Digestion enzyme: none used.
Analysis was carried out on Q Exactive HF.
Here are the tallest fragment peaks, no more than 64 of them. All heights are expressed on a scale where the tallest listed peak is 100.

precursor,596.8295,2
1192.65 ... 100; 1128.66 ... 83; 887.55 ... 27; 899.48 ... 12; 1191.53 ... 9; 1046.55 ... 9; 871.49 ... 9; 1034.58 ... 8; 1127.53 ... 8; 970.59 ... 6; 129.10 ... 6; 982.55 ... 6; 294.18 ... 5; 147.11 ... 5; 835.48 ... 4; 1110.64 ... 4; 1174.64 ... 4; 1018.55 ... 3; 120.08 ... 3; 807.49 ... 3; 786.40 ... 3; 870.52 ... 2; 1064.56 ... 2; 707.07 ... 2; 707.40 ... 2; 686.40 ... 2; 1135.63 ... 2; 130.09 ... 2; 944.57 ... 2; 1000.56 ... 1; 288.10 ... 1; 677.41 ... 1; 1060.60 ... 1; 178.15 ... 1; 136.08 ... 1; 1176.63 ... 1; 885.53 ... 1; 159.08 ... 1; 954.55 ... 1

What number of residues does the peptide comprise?
10 residues long.

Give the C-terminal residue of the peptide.
Lysine (K).

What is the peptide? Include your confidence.
  GTM(+15.99)PLRNIFK 99%

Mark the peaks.
147.11 [y1] | 294.18 [y2] | 677.41 [y5] | 887.55 [y7] | 1034.58 [y8] | 1135.63 [y9] | 159.08 [b2] | 786.40 [b7] | 899.48 [b8] | 1046.55 [b9] | 129.10 [y1-H2O] | 130.09 [y1-NH3] | 870.52 [y7-NH3] | 970.59 [y8-CH4SO] | 288.10 [b3-H2O] | 835.48 [b8-CH4SO] | 982.55 [b9-CH4SO] | 871.49 [a8] | 1018.55 [a9] | 1192.65 [precursor] | 120.08 [imm. F]

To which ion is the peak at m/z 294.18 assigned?
m/z: 294.18 | Ion: y2 | Description: the last 2 residues (FK), charge 1+

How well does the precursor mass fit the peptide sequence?
Taking 596.8290 as the calculated m/z, the error equals +0.9 ppm.